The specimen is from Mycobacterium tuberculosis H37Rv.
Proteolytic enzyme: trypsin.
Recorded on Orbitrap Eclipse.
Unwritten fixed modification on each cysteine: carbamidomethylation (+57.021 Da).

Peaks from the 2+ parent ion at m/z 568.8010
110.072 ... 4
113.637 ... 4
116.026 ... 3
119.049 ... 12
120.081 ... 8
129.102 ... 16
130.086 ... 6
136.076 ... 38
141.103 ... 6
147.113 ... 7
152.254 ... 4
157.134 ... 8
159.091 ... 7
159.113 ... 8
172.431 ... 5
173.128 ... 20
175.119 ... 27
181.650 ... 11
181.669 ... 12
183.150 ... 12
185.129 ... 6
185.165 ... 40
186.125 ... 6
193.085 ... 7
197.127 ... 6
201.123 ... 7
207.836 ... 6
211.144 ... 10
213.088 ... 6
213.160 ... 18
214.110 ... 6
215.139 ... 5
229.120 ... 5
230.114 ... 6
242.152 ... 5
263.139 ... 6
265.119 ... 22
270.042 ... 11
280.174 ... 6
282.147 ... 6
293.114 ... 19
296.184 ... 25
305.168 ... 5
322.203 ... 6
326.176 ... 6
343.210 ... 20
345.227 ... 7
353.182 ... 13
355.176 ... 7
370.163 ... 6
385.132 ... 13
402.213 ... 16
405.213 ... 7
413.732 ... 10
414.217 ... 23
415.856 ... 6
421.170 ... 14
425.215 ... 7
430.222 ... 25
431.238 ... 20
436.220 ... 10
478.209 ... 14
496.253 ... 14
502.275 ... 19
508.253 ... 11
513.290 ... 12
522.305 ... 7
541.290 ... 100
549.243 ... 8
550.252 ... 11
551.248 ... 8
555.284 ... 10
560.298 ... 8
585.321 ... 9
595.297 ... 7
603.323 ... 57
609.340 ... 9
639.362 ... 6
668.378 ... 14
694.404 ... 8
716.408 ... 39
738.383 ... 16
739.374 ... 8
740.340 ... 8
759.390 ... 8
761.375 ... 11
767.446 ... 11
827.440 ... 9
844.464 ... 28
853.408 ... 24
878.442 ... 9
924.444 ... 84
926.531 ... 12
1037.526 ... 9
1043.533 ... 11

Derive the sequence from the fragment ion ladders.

The precursor has m/z 568.8010 and charge 2+, which gives a neutral mass of 1135.587 Da.

y ladder from the C-terminus, baseline water + proton = 19.018:
y1 175.119: +156.101 = R
y3 425.215: +250.096 = tentatively S + Y, order unknown
y4 496.253: +71.038 = A
y5 609.340: +113.087 = L/I
y6 738.383: +129.043 = E
y7 853.408: +115.025 = D
y8 924.444: +71.036 = A
y9 1037.526: +113.082 = L/I
Intact peptide (MH+) less the final y ion: 99.07 = V

So far the sequence reads VLADELA[250.096 Da]R, with masses in place of the unread parts. Leu and Ile weigh the same, so both are written L.

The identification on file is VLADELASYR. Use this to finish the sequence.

SY accounts for the 250.096 gap (calc. 250.095).
Its calculated mass is 1135.587 Da, and the precursor gives 1135.587.

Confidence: 0.99
Peaks accounted for:
- 136.076: imm Y
- 175.119: y1
- 185.165: a2
- 213.160: b2
- 305.168: y5++
- 425.215: y3
- 496.253: y4
- 609.340: y5
- 738.383: y6
- 853.408: y7
- 924.444: y8
- 1037.526: y9